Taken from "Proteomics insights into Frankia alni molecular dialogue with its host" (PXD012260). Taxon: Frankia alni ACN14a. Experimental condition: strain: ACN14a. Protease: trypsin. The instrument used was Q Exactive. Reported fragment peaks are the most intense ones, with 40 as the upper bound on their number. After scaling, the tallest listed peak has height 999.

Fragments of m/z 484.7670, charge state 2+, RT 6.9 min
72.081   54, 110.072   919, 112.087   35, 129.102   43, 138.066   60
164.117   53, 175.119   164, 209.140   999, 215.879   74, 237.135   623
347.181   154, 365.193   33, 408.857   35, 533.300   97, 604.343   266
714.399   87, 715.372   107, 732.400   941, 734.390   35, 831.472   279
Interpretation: HVQASTVAR
Posterior probability: 99%
Calculated monoisotopic mass: 967.5199 Da
Error: -0.5 ppm
Intensity explained: 92%
Bond coverage: 5 of 8
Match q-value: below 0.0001
Protein match: non-specific serine/threonine protein kinase (FRAAL0755, Q0RSN4)
Residues: 69-77
Species: Frankia alni
Neutral mass: 967.519 Da
Assignments:
72.081 → imm(V)
110.072 → imm(H)
112.087 → imm(R-NH3)
175.119 → y1
209.140 → a2
237.135 → b2
347.181 → b3-H2O
365.193 → b3
533.300 → y5
604.343 → y6
715.372 → y7-NH3
732.400 → y7
831.472 → y8